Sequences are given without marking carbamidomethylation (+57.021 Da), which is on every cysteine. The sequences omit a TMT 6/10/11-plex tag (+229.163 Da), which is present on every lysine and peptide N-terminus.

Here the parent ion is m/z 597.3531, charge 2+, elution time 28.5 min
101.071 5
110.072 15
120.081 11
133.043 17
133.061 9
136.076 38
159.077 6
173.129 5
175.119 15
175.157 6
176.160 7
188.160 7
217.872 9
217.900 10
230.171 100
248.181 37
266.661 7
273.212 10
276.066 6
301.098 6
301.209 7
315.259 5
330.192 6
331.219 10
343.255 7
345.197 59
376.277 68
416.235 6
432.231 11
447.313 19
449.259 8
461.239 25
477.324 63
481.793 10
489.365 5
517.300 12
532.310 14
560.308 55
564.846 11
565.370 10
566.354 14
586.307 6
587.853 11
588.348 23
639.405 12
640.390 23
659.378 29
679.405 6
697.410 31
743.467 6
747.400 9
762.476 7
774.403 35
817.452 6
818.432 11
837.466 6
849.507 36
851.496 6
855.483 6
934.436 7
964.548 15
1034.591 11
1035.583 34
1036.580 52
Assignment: N[+0.9840]SALMAK 60% or DGMTIAK 25% or DLMSAAK 5%
Neutral mass: 1192.692 Da
Fragment assignments, taking the likeliest candidate: {"intact tag": 230.171, "y1": 376.277, "b1": 345.197, "y6": 849.507, "parent-H2O++": 588.348, "y2": 447.313, "b2": 432.231, "b6": 818.432, "b5": 747.400, "y5": 762.476}

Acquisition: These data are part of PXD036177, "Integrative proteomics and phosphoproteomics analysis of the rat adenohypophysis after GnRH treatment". The biological source of the sample is Rattus norvegicus. Protease for the digest: trypsin. Instrument: Q Exactive HF, HCD.